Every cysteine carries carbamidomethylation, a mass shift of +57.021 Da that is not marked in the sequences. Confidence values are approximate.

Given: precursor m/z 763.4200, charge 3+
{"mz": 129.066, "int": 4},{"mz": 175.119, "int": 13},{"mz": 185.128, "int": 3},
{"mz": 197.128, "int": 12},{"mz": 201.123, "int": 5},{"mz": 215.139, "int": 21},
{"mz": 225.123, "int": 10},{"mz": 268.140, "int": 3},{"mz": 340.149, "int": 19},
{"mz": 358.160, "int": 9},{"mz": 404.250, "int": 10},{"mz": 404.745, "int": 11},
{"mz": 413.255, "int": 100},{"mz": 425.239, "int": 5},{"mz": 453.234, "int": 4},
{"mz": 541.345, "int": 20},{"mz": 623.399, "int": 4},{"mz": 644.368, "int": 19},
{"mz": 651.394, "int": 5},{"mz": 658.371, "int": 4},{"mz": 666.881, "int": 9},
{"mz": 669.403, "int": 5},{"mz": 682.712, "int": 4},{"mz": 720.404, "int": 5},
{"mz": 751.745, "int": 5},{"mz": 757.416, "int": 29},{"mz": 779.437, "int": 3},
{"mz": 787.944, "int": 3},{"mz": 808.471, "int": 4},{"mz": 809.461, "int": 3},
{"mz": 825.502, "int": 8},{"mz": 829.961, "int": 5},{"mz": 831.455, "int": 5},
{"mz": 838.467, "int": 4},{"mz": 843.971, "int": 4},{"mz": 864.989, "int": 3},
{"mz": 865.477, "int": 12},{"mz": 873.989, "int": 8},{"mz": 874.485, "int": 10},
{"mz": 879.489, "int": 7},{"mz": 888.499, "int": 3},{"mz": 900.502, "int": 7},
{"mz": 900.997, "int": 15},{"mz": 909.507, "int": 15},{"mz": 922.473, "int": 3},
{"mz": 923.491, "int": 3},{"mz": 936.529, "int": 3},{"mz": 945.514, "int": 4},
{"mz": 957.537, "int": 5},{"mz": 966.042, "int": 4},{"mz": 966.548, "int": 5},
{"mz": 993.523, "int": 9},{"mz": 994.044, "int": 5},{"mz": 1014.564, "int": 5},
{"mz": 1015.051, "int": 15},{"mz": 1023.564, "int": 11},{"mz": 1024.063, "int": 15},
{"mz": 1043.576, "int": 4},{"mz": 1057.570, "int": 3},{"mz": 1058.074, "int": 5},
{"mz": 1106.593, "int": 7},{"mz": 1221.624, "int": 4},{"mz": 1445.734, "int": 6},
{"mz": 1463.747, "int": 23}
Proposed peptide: EIDIAATLEHVRDQRPGLVR (confidence 95%)
Theoretical neutral mass: 2287.2397 Da | Error: -0.7 ppm | Backbone bonds with an ion: 11 of 19 | Species: Homo sapiens | Precursor neutral mass: 2287.238 Da | Order not fixed by the main ion series: L8-E9, H10-D13, Q14-R15, P16-V19
Marked peaks: y7^2 413.255; prec-18^3 757.416; b13 1463.747; a2 215.139; y5 541.345; y17^3 644.368; b3-18 340.149; y16^2 909.507; y18-17^2 1015.051; y18^2 iso1 1024.063; y16-17^2 900.997; y1 175.119; y15-17^2 865.477; y7-17^2 404.745; y18^2 1023.564; b2-18 225.123; y15^2 iso1 874.485; b3 358.160; y11^2 666.881; y15^2 873.989; y7 825.502; y16-18^2 900.502; b13-18 1445.734; y17-17^2 957.537; y17^2 iso1 966.548; y14-17^2 829.961; y19^3 720.404; b19^2 iso1 1058.074; y18-18^2 1014.564; y14^2 838.467; y18^3 682.712; y7-17 808.471; y11-17^2 658.371; y17^2 966.042; b4-18 453.234; y15-18^2 864.989; b19^2 1057.570; internal-IA 185.128; y13^2 787.944; y13-17^2 779.437

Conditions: The sample originates from Homo sapiens. Protease: trypsin. Dissociation method: HCD.